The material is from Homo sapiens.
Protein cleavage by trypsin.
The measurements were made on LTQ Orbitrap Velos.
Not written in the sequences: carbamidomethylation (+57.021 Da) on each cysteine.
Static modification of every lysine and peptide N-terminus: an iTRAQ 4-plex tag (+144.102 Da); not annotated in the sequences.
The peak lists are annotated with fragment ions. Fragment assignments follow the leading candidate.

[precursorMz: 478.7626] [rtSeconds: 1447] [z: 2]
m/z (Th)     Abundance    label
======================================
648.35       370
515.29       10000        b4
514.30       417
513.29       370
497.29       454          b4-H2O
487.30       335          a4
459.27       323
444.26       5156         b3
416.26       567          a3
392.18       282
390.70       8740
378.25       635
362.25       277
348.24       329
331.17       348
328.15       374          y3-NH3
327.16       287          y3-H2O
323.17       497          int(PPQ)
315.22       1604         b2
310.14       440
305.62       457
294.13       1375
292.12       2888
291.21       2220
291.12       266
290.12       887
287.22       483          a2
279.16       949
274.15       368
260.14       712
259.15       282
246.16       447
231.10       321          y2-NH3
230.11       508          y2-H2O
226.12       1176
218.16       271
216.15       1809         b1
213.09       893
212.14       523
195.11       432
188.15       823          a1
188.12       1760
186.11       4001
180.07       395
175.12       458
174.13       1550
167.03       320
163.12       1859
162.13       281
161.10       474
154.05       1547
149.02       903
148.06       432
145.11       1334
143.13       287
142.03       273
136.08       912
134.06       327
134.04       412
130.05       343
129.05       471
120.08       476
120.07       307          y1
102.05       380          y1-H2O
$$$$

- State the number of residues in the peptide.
  8 residues in total.

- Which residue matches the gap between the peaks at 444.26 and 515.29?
  The observed gap, 71.03, agrees with the residue mass of alanine (A), 71.04.

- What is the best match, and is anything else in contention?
  AVEAPPQT (prob. 95%)

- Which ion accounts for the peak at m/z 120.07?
  The ion y1 accounts for m/z 120.07: the last residue (T), charge 1+.

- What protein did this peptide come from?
  Deoxynucleotidyltransferase terminal-interacting protein 1 (DNTTIP1, Q9H147), residues 322 to 329.

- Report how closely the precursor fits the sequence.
  Since the calculated m/z is 478.7621, the error works out to +1.0 ppm.